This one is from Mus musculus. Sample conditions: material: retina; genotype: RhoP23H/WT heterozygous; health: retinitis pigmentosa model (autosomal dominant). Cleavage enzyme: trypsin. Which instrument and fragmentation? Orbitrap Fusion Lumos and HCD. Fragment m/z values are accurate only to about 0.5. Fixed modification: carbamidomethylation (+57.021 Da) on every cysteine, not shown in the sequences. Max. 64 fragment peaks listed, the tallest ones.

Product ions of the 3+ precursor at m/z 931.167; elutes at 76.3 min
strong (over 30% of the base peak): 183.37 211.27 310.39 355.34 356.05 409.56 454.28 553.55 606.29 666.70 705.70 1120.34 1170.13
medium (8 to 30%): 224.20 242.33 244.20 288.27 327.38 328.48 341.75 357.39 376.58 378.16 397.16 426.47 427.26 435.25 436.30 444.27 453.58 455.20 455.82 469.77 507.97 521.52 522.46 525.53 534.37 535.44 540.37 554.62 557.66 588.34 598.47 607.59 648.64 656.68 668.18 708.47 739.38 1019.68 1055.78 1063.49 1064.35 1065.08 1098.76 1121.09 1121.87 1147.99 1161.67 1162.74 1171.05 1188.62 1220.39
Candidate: no reliable match
Observed mass: 2790.479 Da